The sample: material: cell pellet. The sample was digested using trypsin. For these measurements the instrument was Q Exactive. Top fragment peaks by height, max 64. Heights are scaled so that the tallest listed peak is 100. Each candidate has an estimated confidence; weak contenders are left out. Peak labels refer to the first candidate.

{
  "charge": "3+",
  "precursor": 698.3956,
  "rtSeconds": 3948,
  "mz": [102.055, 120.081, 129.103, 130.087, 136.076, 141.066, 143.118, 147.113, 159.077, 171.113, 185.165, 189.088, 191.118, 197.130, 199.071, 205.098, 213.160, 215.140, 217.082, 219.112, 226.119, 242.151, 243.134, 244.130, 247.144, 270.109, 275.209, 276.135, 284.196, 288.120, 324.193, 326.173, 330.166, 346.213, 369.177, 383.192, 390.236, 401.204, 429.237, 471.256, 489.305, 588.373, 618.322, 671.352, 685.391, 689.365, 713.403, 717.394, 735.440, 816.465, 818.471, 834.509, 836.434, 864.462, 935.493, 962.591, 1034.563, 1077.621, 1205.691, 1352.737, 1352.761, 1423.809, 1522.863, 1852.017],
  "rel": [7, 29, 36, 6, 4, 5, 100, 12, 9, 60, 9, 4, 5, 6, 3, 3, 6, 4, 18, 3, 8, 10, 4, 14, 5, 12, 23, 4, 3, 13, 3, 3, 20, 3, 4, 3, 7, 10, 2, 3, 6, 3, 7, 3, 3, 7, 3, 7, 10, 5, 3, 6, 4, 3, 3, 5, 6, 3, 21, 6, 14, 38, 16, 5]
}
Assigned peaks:
- 102.055: imm(E)
- 120.081: imm(F)
- 129.103: y1-H2O
- 130.087: y1-NH3
- 141.066: AS-H2O internal
- 143.118: a2
- 147.113: y1
- 159.077: AS internal
- 171.113: b2
- 185.165: LV-CO internal
- 189.088: SE-CO internal
- 191.118: AF-CO internal
- 199.071: SE-H2O internal
- 205.098: FG internal
- 213.160: LV internal
- 215.140: EL-CO internal
- 217.082: SE internal
- 219.112: AF internal
- 242.151: b3
- 243.134: EL internal
- 244.130: DK internal
- 247.144: VF internal
- 270.109: ASE-H2O internal
- 275.209: y2
- 276.135: AFG internal
- 284.196: LVA internal
- 288.120: ASE internal
- 330.166: SEL internal
- 346.213: VFV internal
- 390.236: y3
- 401.204: LASE internal
- 429.237: SELV internal
- 489.305: y4
- 588.373: y5
- 671.352: b14-NH3^2
- 735.440: y6
- 818.471: y15^2
- 834.509: y7
- 1077.621: y9
- 1205.691: y11
- 1352.761: y12
- 1423.809: y13
- 1522.863: y14
- 1852.017: y17
Hits:
#1 GLASELVAFGADKVFVVDKK 99%
Calculated mass: 2092.1568 Da; Precursor error: +3.9 ppm; Matched intensity: 86%; Cleavages seen: 15 of 19; Source protein: Electron transfer flavoprotein subunit alpha (etfA, A0A0B7GWC8)